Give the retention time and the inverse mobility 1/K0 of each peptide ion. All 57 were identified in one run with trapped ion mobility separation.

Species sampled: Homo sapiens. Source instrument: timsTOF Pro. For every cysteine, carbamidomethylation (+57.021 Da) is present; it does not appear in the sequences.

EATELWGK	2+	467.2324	36.3	0.804
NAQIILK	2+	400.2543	30.8	0.767
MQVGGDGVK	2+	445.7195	21.6	0.788
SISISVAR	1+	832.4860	36.6	1.189
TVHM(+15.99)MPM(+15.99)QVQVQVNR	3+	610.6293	35.8	0.830
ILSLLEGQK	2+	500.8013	52.5	0.837
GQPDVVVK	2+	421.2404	23.5	0.770
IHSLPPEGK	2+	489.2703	17.9	0.814
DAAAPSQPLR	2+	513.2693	26.5	0.824
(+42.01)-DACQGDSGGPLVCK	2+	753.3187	33.3	0.993
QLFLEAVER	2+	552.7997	58.5	0.885
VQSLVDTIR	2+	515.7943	45.0	0.860
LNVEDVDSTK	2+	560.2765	34.4	0.872
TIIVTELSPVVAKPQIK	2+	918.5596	65.3	1.181
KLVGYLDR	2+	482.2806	31.7	0.844
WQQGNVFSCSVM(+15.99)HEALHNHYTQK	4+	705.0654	43.4	0.930
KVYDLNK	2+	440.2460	15.4	0.773
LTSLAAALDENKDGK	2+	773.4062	44.1	1.115
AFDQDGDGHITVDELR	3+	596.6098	49.1	0.825
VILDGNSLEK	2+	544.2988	41.4	0.902
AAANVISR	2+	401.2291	18.3	0.760
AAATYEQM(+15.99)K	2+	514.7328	6.8	0.829
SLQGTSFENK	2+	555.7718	27.3	0.867
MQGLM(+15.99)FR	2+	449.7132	40.3	0.790
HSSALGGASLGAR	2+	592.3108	23.6	0.902
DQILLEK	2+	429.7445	37.5	0.790
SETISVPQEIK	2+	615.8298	46.1	0.910
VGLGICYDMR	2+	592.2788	56.3	0.910
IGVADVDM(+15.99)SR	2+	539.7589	34.3	0.847
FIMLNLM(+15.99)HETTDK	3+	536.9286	55.0	0.804
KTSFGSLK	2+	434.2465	16.2	0.797
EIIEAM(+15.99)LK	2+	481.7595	40.5	0.836
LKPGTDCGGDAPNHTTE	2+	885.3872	20.8	1.047
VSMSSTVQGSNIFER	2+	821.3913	54.6	1.067
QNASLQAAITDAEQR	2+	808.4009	51.4	1.042
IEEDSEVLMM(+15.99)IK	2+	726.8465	66.2	1.017
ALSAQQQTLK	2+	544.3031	23.9	0.874
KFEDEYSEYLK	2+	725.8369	48.2	1.012
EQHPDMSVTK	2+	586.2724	19.1	0.878
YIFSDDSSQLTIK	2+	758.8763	62.7	1.017
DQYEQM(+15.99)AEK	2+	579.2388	16.3	0.882
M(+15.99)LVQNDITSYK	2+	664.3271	41.3	0.962
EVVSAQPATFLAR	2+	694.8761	56.0	0.972
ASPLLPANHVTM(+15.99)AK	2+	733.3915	59.1	0.995
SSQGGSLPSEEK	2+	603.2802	18.6	0.885
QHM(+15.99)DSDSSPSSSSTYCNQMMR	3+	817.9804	30.7	0.895
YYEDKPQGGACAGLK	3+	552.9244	26.9	0.834
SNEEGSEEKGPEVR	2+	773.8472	16.3	0.984
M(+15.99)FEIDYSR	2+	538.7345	44.1	0.873
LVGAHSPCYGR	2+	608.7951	22.2	0.903
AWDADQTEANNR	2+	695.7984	25.6	0.951
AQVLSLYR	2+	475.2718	45.1	0.835
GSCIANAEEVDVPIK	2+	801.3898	54.5	1.034
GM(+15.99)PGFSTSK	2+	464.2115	18.7	0.802
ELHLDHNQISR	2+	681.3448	27.0	0.981
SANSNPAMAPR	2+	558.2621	18.5	0.846
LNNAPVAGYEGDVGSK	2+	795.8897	39.2	1.014